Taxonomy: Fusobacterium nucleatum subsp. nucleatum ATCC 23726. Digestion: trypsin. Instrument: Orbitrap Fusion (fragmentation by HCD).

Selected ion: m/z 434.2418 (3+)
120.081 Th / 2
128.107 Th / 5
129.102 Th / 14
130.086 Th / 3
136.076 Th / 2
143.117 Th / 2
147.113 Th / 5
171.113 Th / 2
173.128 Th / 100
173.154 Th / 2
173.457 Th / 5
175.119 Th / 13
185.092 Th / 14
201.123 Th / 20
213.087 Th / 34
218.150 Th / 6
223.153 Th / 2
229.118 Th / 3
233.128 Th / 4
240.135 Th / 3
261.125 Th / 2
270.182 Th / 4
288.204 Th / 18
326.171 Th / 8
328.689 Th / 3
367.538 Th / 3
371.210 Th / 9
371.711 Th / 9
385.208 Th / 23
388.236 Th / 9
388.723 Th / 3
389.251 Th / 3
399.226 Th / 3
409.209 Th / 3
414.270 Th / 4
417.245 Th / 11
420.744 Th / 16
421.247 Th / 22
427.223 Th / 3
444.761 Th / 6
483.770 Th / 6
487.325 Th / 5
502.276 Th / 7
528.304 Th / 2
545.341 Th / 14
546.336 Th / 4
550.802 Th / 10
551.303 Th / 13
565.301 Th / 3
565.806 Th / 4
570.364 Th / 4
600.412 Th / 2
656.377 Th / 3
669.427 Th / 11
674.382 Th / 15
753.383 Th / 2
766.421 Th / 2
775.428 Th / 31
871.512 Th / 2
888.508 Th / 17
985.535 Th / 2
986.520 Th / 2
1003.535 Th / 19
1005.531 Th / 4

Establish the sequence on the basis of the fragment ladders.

The precursor appears at m/z 434.2418 with charge 3+; its neutral mass is 1299.704 Da.

y series, read from the C-terminus, starting from water plus a proton (19.018):
y1 175.119: +156.101 = R
y2 288.204: +113.085 = L/I
y3 417.245: +129.041 = E
y4 545.341: +128.096 = K
y5 674.382: +129.041 = E
y6 775.428: +101.046 = T
y7 888.508: +113.080 = L/I
y8 1003.535: +115.027 = D
What remains between the final y ion and the whole peptide (MH+)? 297.18 = an unread stretch

Together the steps give <gap 297.18>DLTEKELR, with each open stretch written as its mass. Each L may be isoleucine.

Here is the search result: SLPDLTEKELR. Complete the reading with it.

297.18 Da is SLP, whose residues add up to 297.169.
The whole peptide comes to 1299.703 Da, against 1299.704 measured.

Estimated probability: 99%
Explained peaks: 173.128 is a2, 175.119 is y1, 185.092 is int. PD-CO, 201.123 is b2, 213.087 is int. PD, 229.118 is int. DL, 270.182 is a3, 288.204 is y2, 326.171 is int. LPD, 328.689 is y5-H2O 2+, 367.538 is y9 3+, 417.245 is y3, 444.761 is y7 2+, 502.276 is y8 2+, 545.341 is y4, 550.802 is y9 2+, 551.303 is y9 2+ 13C, 656.377 is y5-H2O, 674.382 is y5, 775.428 is y6, 888.508 is y7, 985.535 is y8-H2O, 986.520 is y8-NH3, 1003.535 is y8